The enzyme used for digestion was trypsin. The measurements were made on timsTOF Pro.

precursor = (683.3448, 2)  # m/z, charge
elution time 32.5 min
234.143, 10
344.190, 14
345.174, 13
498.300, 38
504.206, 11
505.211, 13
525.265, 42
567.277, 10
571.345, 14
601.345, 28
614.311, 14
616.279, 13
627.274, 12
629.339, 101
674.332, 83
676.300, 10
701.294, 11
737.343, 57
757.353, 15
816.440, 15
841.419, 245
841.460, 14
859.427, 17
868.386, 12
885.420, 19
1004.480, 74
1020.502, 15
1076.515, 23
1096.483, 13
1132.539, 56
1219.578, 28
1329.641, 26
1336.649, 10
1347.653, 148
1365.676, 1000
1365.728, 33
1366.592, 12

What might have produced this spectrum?
RLVEMPDYQSK
Probability correct: 0.99

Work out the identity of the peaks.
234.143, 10 y2
344.190, 14 y3-H2O
345.174, 13 y3-NH3
498.300, 38 b4
504.206, 11 PDYQ internal
505.211, 13 ?
525.265, 42 y4
567.277, 10 ?
571.345, 14 ?
601.345, 28 a5
614.311, 14 ?
616.279, 13 ?
627.274, 12 ?
629.339, 101 b5
674.332, 83 prec-H2O^2
676.300, 10 ?
701.294, 11 ?
737.343, 57 y6
757.353, 15 ?
816.440, 15 ?
841.419, 245 b7
841.460, 14 ?
859.427, 17 ?
868.386, 12 y7
885.420, 19 ?
1004.480, 74 b8
1020.502, 15 ?
1076.515, 23 ?
1096.483, 13 y9
1132.539, 56 b9
1219.578, 28 b10
1329.641, 26 ?
1336.649, 10 ?
1347.653, 148 ?
1365.676, 1000 prec
1365.728, 33 ?
1366.592, 12 ?

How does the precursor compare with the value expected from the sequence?
The m/z calculates to 683.3452, so the error is -0.6 ppm.

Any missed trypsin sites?
Yes, 1; the enzyme did not cut after R1.

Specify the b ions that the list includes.
b4, b5, b7, b8, b9 and b10.

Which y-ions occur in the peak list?
y2, y4, y6, y7 and y9.